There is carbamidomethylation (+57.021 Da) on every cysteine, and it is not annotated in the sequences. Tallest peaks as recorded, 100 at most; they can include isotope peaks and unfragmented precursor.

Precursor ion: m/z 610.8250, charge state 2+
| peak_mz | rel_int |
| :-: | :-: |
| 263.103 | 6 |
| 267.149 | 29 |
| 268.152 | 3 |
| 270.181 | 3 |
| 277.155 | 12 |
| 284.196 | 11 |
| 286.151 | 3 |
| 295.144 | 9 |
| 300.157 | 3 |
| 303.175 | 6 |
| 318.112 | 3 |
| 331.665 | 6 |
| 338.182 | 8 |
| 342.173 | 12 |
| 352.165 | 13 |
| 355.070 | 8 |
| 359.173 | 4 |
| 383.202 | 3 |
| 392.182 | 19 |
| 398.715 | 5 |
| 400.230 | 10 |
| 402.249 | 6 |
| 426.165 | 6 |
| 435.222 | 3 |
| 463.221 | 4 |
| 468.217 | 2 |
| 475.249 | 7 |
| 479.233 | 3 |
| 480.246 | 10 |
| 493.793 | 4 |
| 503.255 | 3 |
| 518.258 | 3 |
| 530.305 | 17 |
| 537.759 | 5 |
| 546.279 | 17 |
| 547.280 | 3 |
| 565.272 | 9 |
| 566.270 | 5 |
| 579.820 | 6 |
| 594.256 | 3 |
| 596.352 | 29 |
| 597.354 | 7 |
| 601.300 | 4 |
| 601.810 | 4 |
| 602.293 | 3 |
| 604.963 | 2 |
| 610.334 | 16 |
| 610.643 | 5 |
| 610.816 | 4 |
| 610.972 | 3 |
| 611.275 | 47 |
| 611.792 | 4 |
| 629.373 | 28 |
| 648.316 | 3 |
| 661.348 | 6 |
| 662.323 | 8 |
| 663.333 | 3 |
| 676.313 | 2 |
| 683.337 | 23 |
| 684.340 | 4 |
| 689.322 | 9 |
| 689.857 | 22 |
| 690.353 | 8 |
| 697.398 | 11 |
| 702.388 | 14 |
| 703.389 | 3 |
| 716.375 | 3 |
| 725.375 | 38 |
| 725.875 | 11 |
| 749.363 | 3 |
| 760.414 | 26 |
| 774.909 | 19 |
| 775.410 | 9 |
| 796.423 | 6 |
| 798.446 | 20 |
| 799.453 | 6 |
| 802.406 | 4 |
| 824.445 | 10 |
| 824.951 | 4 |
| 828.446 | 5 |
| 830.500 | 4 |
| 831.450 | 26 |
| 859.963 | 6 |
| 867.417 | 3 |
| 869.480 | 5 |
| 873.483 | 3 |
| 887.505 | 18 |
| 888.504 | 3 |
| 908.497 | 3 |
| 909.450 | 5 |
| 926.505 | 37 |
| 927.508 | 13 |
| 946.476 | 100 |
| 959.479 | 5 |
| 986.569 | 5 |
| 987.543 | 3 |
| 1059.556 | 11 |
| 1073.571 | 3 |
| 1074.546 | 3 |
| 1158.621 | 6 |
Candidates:
  FFGATTPVPQR | 99%
Formula: C57H85N15O15
Explained intensity: 22%
Bonds covered: 8 of 10
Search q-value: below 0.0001
Residues whose order the peaks leave open: P7-V8, Q10-R11
Interpreted peaks:
267.149,a2
268.152,a2 isotope
286.151,y2-17
295.144,b2
300.157,internal TTP
303.175,y2
352.165,b3
383.202,y3-17
400.230,y3
596.352,y5
597.354,y5 isotope
697.398,y6
798.446,y7
799.453,y7 isotope
869.480,y8
908.497,y9-18
926.505,y9
927.508,y9 isotope
1073.571,y10
Probably co-isolated: YLDAMVQVQR [z=2] - b2 277.155, b3 392.182, b4 463.221, y4 530.305, b5 594.256, y5 629.373, y6 760.414, y7 831.450, y8 946.476, y9 1059.556

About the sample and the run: Origin (species): Myxococcus xanthus. The sample: material: cells; treatment: biotin 100 µM and cephalexin 35 µg/ml; time: 4 h; medium: 1% CTT liquid medium; extract: streptavidin enrichment of biotinylated proteins, on-bead tryptic digest. Protein cleavage by trypsin. The peptide ions were fragmented by HCD; the mass spectrometer was Orbitrap Exploris 480.